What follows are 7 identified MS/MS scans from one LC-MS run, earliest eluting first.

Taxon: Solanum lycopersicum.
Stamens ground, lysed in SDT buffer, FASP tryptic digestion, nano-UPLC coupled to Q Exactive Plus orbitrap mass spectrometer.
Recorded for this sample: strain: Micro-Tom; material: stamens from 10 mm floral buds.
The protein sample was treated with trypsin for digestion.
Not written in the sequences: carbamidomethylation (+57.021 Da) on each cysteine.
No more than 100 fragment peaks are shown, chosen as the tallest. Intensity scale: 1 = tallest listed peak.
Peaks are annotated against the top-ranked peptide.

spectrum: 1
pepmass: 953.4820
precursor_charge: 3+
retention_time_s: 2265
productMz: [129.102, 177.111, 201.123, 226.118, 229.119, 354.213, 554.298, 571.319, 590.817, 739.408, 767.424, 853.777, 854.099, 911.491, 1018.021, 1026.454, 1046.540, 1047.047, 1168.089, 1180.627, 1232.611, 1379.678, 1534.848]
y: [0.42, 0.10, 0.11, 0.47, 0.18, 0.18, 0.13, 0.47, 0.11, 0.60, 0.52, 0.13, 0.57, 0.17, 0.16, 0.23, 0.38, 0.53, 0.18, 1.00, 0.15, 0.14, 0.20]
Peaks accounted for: 571.319 (y(5)); 739.408 (y(7)); 911.491 (y(9)); 1180.627 (y(12)); 590.817 (y(12)²⁺); 767.424 (y(15)²⁺); 1018.021 (y(20)²⁺); 1046.540 (y(21)²⁺); 229.119 (b(2)); 129.102 (y(1)-H2O); 554.298 (y(5)-NH3); 201.123 (a(2)); 226.118 (int PQ); 354.213 (int PQK); 1047.047 (y(21)²⁺ 13C)
Possible sequences: {"VEAPQNQGPTTSDPQKPTATAPAPNVNK": "90%"}
Formula: C121H196N36O44
Bond coverage: 8 of 27
Species: Solanum lycopersicum
Residues whose order the peaks leave open: V1-E2, A3-Q7, P9-D13, P14-K16, P17-A19, T20-A21, P22-A23, P24-K28

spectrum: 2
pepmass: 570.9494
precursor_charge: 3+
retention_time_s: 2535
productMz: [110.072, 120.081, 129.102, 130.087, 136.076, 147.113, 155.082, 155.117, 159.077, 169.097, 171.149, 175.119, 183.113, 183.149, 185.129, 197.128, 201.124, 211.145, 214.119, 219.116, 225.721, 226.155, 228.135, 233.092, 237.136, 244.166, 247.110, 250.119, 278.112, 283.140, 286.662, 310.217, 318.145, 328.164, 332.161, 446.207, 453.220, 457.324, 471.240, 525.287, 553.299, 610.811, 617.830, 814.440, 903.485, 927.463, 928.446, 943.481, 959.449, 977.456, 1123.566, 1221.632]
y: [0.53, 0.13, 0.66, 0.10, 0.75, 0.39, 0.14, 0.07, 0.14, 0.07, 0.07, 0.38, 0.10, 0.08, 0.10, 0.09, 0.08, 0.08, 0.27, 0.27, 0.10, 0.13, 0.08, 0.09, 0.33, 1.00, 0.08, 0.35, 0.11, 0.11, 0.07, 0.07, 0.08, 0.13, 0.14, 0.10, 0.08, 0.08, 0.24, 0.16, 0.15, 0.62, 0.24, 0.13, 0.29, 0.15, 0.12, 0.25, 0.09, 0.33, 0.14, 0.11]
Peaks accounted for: 147.113 (y(1)); 244.166 (y(2)); 903.485 (y(8)); 1123.566 (y(10)); 610.811 (y(11)²⁺); 214.119 (b(3)); 328.164 (b(4)); 129.102 (y(1)-H2O); 130.087 (y(1)-NH3); 226.155 (y(2)-H2O); 318.145 (int YPG); 136.076 (Imm-Y)
Possible sequences: {"GGVNYPGYTDDKTVPK": "90%"}
Formula: C76H115N19O26
Bond coverage: 7 of 15
Species: Solanum lycopersicum
Residues whose order the peaks leave open: G1-V3, G7-Y8, T9-V14

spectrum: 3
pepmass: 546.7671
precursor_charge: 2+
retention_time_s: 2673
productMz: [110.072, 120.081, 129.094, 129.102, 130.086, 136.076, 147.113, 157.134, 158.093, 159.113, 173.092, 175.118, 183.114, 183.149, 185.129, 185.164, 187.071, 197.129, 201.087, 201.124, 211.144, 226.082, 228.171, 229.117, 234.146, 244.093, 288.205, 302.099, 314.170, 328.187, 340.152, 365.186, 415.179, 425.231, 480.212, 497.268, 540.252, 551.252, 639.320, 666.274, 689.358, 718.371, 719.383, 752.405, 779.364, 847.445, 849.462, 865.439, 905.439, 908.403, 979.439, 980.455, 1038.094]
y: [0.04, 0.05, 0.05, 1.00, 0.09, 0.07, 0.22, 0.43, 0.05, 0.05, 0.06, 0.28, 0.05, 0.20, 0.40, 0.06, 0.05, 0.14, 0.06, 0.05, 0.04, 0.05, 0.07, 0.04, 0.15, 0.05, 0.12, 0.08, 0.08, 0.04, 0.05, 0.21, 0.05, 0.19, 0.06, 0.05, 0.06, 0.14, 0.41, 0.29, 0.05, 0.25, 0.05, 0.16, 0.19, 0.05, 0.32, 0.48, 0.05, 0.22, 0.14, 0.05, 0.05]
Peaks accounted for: 147.113 (y(1)); 234.146 (y(2)); 365.186 (y(3)); 480.212 (y(4)); 551.252 (y(5)); 666.274 (y(6)); 779.364 (y(7)); 908.403 (y(8)); 979.439 (y(9)); 185.129 (b(2)); 314.170 (b(3)); 129.102 (y(1)-H2O); 130.086 (y(1)-NH3); 157.134 (a(2)); 302.099 (int DAD)
Possible sequences: {"LAEIDADMSK": "99%"}
Formula: C45H77N11O18S
Bond coverage: 9 of 9
Species: Solanum lycopersicum
Residues whose order the peaks leave open: none

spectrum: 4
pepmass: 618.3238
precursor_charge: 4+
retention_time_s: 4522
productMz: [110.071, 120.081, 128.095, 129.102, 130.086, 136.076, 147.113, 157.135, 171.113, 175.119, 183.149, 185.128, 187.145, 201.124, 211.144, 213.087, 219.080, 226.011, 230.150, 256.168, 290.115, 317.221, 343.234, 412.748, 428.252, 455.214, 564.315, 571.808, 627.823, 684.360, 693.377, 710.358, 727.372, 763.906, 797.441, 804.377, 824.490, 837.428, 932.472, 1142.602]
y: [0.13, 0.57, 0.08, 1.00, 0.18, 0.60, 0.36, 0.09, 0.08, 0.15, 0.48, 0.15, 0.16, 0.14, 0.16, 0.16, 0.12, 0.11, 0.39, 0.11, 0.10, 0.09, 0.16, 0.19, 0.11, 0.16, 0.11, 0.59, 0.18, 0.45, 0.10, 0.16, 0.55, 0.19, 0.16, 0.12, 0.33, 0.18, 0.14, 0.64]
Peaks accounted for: 147.113 (y(1)); 317.221 (y(3)); 804.377 (y(7)); 932.472 (y(8)); 1142.602 (y(10)); 571.808 (y(10)²⁺); 763.906 (y(14)²⁺); 837.428 (y(15)²⁺); 230.150 (b(2)); 343.234 (b(3)); 684.360 (b(6)); 797.441 (b(7)); 129.102 (y(1)-H2O); 130.086 (y(1)-NH3); 428.252 (y(4)-H2O); 627.823 (y(11)-NH3²⁺); 256.168 (int AAL); 455.214 (int IPDE)
Possible sequences: {"TKIPDEIM(+15.99)AALEPIKDNEEAVK": "90%"}
Formula: C107H180N26O38S
Bond coverage: 10 of 21
Species: Solanum lycopersicum
Residues whose order the peaks leave open: T1-K2, P4-E6, A9-E12, P13-I14, D16-E19, A20-V21

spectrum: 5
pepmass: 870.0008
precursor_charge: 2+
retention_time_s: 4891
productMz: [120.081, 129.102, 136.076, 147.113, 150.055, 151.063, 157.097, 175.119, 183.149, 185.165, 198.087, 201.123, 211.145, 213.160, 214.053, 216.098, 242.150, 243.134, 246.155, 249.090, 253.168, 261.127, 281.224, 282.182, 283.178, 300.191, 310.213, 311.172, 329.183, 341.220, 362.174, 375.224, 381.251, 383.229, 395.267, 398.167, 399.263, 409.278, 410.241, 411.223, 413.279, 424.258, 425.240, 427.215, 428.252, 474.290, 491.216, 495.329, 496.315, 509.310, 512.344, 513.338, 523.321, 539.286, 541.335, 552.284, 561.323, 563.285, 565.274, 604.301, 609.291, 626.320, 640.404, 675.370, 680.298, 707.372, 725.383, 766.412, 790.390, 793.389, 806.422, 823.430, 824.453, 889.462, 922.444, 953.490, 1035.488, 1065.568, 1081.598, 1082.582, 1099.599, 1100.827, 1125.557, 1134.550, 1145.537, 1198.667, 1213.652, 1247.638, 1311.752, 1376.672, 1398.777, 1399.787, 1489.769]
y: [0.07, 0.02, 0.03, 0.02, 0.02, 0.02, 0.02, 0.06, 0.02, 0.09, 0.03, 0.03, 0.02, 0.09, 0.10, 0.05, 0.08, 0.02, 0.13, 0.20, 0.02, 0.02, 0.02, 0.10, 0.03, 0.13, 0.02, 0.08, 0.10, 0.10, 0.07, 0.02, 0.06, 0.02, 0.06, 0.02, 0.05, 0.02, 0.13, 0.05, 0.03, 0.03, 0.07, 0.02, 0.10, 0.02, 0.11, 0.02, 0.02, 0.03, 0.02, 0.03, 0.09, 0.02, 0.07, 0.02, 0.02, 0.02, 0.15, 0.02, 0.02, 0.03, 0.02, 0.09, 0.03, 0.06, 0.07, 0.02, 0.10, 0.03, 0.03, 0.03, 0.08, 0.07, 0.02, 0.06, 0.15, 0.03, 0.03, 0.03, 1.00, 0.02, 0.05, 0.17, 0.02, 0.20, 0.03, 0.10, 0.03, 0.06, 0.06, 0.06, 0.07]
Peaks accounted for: 147.113 (y(1)); 375.224 (y(3)); 474.290 (y(4)); 561.323 (y(5)); 675.370 (y(6)); 790.390 (y(7)); 889.462 (y(8)); 1099.599 (y(10)); 1198.667 (y(11)); 1311.752 (y(12)); 1398.777 (y(13)); 213.160 (b(2)); 341.220 (b(3)); 428.252 (b(4)); 541.335 (b(5)); 640.404 (b(6)); 129.102 (y(1)-H2O); 1081.598 (y(10)-H2O); 1082.582 (y(10)-NH3); 410.241 (b(4)-H2O); 411.223 (b(4)-NH3); 523.321 (b(5)-H2O); 185.165 (a(2)); 513.338 (a(5)); 183.149 (int PI-CO); 198.087 (int QS-H2O); 201.123 (int SL); 211.145 (int PI); 216.098 (int QS); 242.150 (int LQ); 282.182 (int SLV-H2O); 300.191 (int SLV); 310.213 (int LVP); 311.172 (int LQS-H2O); 329.183 (int LQS); 409.278 (int VPIV); 425.240 (int PIVD); 539.286 (int PIVDN); 1399.787 (y(13) 13C)
Possible sequences: {"VLQSLVPIVDNSVVEK": "99%"}
Formula: C78H135N19O25
Bond coverage: 12 of 15
Species: Solanum lycopersicum
Residues whose order the peaks leave open: V1-L2, P7-I8, V14-E15
Likely interfering peptide: TM(+15.99)LEIVNQLDGFDAR, 2+, precursor 869.43. Ions: 175.119 (y(1)); 246.155 (y(2)); 249.090 (b(2)); 362.174 (b(3)); 491.216 (b(4)); 565.274 (y(5)); 604.301 (b(5)); 680.298 (y(6)); 793.389 (y(7)); 1035.488 (y(9)); 1134.550 (y(10)); 1247.638 (y(11)); 1376.672 (y(12)); 1489.769 (y(13))

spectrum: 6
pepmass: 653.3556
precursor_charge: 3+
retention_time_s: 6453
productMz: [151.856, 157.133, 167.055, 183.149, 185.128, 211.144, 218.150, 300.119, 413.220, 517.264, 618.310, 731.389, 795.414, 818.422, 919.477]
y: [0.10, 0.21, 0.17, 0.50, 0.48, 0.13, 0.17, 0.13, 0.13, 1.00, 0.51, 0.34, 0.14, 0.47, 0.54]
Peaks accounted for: 218.150 (y(2)); 517.264 (y(5)); 618.310 (y(6)); 731.389 (y(7)); 818.422 (y(8)); 919.477 (y(9)); 185.128 (b(2)); 795.414 (b(8)-H2O); 157.133 (a(2)); 183.149 (int PI-CO); 211.144 (int PI); 300.119 (int PSD); 413.220 (int PIMA)
Possible sequences: {"LAEPIMASLLTSLTPSDAK": "90%"}
Formula: C86H148N20O29S
Bond coverage: 7 of 18
Species: Solanum lycopersicum
Residues whose order the peaks leave open: L1-A2, E3-L10, P15-D17, A18-K19

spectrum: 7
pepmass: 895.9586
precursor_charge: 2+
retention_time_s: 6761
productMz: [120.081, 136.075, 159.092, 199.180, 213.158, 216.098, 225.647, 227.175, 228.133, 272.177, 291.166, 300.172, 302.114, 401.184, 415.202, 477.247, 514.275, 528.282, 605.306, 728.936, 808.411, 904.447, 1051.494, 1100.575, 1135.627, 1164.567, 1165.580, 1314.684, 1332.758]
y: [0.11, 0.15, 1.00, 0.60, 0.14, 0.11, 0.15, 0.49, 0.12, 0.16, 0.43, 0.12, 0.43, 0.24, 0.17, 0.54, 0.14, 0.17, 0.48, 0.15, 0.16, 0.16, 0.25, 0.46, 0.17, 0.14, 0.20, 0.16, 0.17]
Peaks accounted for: 291.166 (y(3)); 477.247 (y(4)); 605.306 (y(5)); 904.447 (y(8)); 1051.494 (y(9)); 1164.567 (y(10)); 227.175 (b(2)); 528.282 (b(4)); 1314.684 (b(11)); 1100.575 (y(10)-CH4SO); 199.180 (a(2)); 213.158 (int VL); 272.177 (int LW-CO); 300.172 (int LW); 302.114 (int WD); 401.184 (int WDV); 159.092 (Imm-W); 1165.580 (y(10) 13C)
Possible sequences: {"ILWDVLM(+15.99)DAIQWSGK": "99%"}
Formula: C83H127N19O23S
Bond coverage: 8 of 14
Species: Solanum lycopersicum
Residues whose order the peaks leave open: W3-D4, D8-I10, S13-K15